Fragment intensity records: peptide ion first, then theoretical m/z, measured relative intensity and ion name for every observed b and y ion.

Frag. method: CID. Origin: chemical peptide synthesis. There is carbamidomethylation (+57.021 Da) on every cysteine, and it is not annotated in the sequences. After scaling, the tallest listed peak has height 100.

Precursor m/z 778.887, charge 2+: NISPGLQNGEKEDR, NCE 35
228.1343	3	b2
290.1459	5	y2
315.1663	3	b3
412.2191	1	b4
419.1885	3	y3
424.1989	1	y7++
469.2405	1	b5
488.2281	1	y8++
547.2834	8	y4
573.2809	4	y10++
582.3246	2	b6
621.8073	100	y11++
634.3175	1	b12++
665.3233	93	y12++
676.3260	2	y5
710.3832	3	b7
721.8654	8	y13++
733.3475	5	y6
824.4261	1	b8
847.3904	8	y7
881.4476	1	b9
975.4490	8	y8
1010.4902	2	b10
1088.5331	2	y9
1138.5851	2	b11
1145.5546	3	y10
1242.6073	30	y11
1267.6277	4	b12
1329.6393	11	y12
1382.6547	6	b13

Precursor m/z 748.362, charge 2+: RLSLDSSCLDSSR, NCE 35
262.1510	3	y2
270.1924	1	b2
336.6874	1	b6++
349.1830	54	y3
357.2245	4	b3
369.1660	1	y6++
380.2034	1	b7++
456.1980	1	y8++
460.2187	1	b8++
464.2100	2	y4
470.3085	4	b4
570.2535	2	y10++
574.2742	3	b10++
577.2940	3	y5
585.3355	91	b5
617.7902	11	b11++
661.3063	3	b12++
670.3115	1	y12++
672.3675	4	b6
737.3246	3	y6
759.3995	2	b7
824.3567	3	y7
911.3887	98	y8
919.4302	6	b8
1026.4156	7	y9
1032.5143	5	b9
1139.4998	3	y10
1147.5413	100	b10
1226.5317	5	y11
1234.5732	4	b11
1321.6052	7	b12
1339.6158	11	y12

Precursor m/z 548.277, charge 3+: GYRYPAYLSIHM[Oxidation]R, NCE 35
175.1190	15	y1
189.1002	2	b3++
221.0921	3	b2
230.1103	8	y3++
270.6319	3	b4++
286.6523	14	y4++
319.1583	3	b5++
322.1544	17	y2
330.1683	20	y5++
354.6768	23	b6++
377.1932	12	b3
386.7104	19	y6++
436.2085	42	b7++
459.2133	76	y3
468.2420	15	y7++
492.7505	47	b8++
536.2665	57	b9++
552.2869	1	y9++
572.2973	25	y4
592.8086	1	b10++
633.8186	18	y10++
637.3093	5	b5
659.3293	100	y5
661.3380	31	b11++
708.3464	54	b6
711.8692	11	y11++
734.8557	12	b12++
772.4134	22	y6
793.4008	4	y12++
871.4097	55	b7
935.4767	4	y7
984.4938	16	b8
1006.5139	1	y8
1071.5258	7	b9
1103.5667	1	y9
1184.6099	5	b10

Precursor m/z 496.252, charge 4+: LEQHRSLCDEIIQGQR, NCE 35
152.0924	1	y2++
175.1190	1	y1
180.6031	1	y3++
222.1224	1	b5+++
243.1339	1	b2
244.6324	5	y4++
251.1330	1	b6+++
288.8277	1	b7+++
301.1745	8	y5++
303.1775	1	y2
342.1713	1	b8+++
357.7165	1	y6++
360.1990	19	y3
371.1925	1	b3
376.1959	1	b6++
380.5136	1	b9+++
422.2378	1	y7++
423.5278	3	b10+++
432.7379	1	b7++
461.2225	4	b11+++
479.7513	2	y8++
488.2576	32	y4
492.2525	1	y12+++
508.2514	1	b4
512.7533	1	b8++
541.6033	18	b13+++
559.7666	1	y9++
560.6105	1	b14+++
570.2667	1	b9++
580.6251	1	y14+++
601.3416	5	y5
603.2967	1	b15+++
616.3086	1	y10++
623.6392	3	y15+++
634.7880	19	b10++
659.8246	1	y11++
664.3525	1	b5
691.3301	100	b11++
714.4257	1	y6
747.8721	20	b12++
751.3846	1	b6
806.4047	1	y13++
840.4121	1	b14++
843.4683	1	y7
864.4686	1	b7
870.4339	1	y14++
904.4414	1	b15++
1024.4993	1	b8
1268.5688	1	b10

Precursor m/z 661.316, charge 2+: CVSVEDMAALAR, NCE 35
246.1561	7	y2
260.1064	21	b2
347.1384	10	b3
359.2401	10	y3
374.1945	1	y7++
430.2773	17	y4
446.2068	3	b4
488.2500	1	y9++
501.3144	13	y5
531.7661	5	y10++
575.2494	7	b5
632.3549	14	y6
690.2763	8	b6
747.3818	24	y7
821.3168	3	b7
876.4244	54	y8
892.3539	5	b8
963.3911	5	b9
975.4928	18	y9
1062.5248	100	y10
1076.4751	6	b10
1147.5122	4	b11
1161.5933	1	y11

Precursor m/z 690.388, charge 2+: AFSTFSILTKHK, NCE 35
219.1128	8	b2
284.1717	15	y2
306.1448	4	b3
370.2449	3	y6++
407.1925	5	b4
412.2667	10	y3
487.2951	3	y8++
513.3143	26	y4
537.8190	15	y9++
554.2609	5	b5
581.3350	75	y10++
617.3350	23	b11++
626.3984	100	y5
641.2930	10	b6
654.8691	13	y11++
739.4825	19	y6
754.3770	6	b7
826.5145	52	y7
867.4611	7	b8
968.5088	6	b9
973.5829	34	y8
1074.6306	9	y9
1096.6038	14	b10
1161.6626	22	y10
1233.6626	9	b11
1308.7311	1	y11

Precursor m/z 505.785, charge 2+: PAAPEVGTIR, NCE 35
169.0972	20	b2
175.1190	1	y1
240.1343	36	b3
288.2030	1	y2
337.1870	1	b4
386.2216	12	y7++
389.2507	1	y3
421.7402	28	y8++
446.2722	11	y4
457.2587	1	y9++
466.2296	4	b5
545.3406	8	y5
565.2980	5	b6
622.3195	1	b7
674.3832	5	y6
723.3672	1	b8
771.4359	100	y7
836.4512	1	b9
842.4730	33	y8
913.5101	8	y9

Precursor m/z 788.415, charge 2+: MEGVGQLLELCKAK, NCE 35
218.1499	1	y2
261.0904	9	b2
318.1118	16	b3
346.2449	5	y3
417.1802	6	b4
431.2468	1	y7++
474.2017	2	b5
506.2755	21	y4
580.3288	24	y10++
602.2603	6	b6
619.3596	33	y5
629.8630	8	y11++
658.3738	100	y12++
715.3444	13	b7
715.3625	13	b13++
722.8951	10	y13++
748.4022	51	y6
828.4284	8	b8
861.4863	64	y7
957.4710	10	b9
974.5703	48	y8
1070.5551	6	b10
1102.6289	14	y9
1159.6504	81	y10
1230.5857	4	b11
1258.7188	3	y11
1315.7402	12	y12
1358.6807	4	b12
1429.7178	9	b13
1444.7828	1	y13

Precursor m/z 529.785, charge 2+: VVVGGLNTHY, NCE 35
182.0812	2	y1
199.1441	35	b2
298.2125	10	b3
319.1401	2	y2
324.1610	1	y5++
352.6718	1	y6++
355.2340	6	b4
381.1825	1	y7++
412.2554	2	b5
420.1878	3	y3
430.7167	79	y8++
439.2481	5	b9++
480.2509	5	y9++
525.3395	1	b6
534.2307	3	y4
639.3824	1	b7
647.3148	4	y5
704.3362	21	y6
740.4301	1	b8
761.3577	49	y7
860.4261	100	y8
877.4890	2	b9
959.4945	1	y9

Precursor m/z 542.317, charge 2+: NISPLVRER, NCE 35
175.1190	28	y1
228.1343	35	b2
280.1692	7	y4++
304.1616	9	y2
315.1663	12	b3
336.7112	1	y5++
385.2376	74	y6++
390.7400	1	b7++
412.2191	2	b4
428.7536	100	y7++
455.2613	1	b8++
460.2627	8	y3
485.2956	24	y8++
525.3031	40	b5
559.3311	7	y4
624.3715	2	b6
672.4152	4	y5
769.4679	47	y6
780.4727	9	b7
856.4999	35	y7
909.5153	47	b8
969.5840	1	y8

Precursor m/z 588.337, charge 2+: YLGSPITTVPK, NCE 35
244.1656	7	y2
273.1683	1	y5++
277.1547	22	b2
334.1761	3	b3
343.2340	1	y3
378.2367	2	y7++
421.2082	17	b4
444.2816	1	y4
450.2635	1	y9++
506.8055	3	y10++
518.2609	1	b5
545.3293	3	y5
631.3450	1	b6
658.4134	1	y6
732.3926	1	b7
755.4662	58	y7
833.4404	1	b8
842.4982	5	y8
899.5197	100	y9
932.5088	9	b9
1012.6037	2	y10
1029.5615	1	b10

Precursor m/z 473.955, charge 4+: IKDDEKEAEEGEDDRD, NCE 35
134.0448	1	y1
203.0901	1	y3++
236.6237	1	b4++
242.1863	2	b2
243.7974	1	b6+++
260.6035	17	y4++
286.8116	1	b7+++
290.1459	4	y2
301.1450	1	b5++
325.1248	6	y5++
353.5049	23	b9+++
353.6356	23	y6++
357.2133	1	b3
365.1925	3	b6++
396.5191	28	b10+++
405.1729	19	y3
415.5262	33	b11+++
418.1569	4	y7++
429.7138	5	b7++
431.5128	2	y11+++
465.2324	60	b8++
472.2402	1	b4
496.8827	22	b13+++
512.8693	1	y13+++
518.1967	1	y9++
520.1998	100	y4
529.7537	36	b9++
535.2250	3	b14+++
551.2115	1	y14+++
582.7180	2	y10++
587.2587	10	b15+++
594.2750	75	b10++
601.2828	2	b5
622.7857	48	b11++
646.7655	1	y11++
649.2424	11	y5
687.3070	30	b12++
706.2639	7	y6
711.2868	1	y12++
729.3777	1	b6
744.8204	1	b13++
802.3339	1	b14++
835.3065	1	y7
858.4203	1	b7
880.3845	1	b15++
890.3612	1	y15++
929.4575	1	b8
1058.5000	1	b9

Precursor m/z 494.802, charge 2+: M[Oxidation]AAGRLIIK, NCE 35
147.1128	12	y1
219.0798	14	b2
252.1234	1	b5++
260.1969	31	y2
290.1169	7	b3
308.6654	6	b6++
321.7367	1	y5++
347.1384	1	b4
350.2474	1	y6++
365.2074	14	b7++
373.2809	4	y3
385.7660	11	y7++
421.7495	10	b8++
486.3650	34	y4
503.2395	3	b5
616.3235	13	b6
642.4661	3	y5
699.4875	26	y6
729.4076	91	b7
770.5247	33	y7
841.5618	8	y8
842.4917	100	b8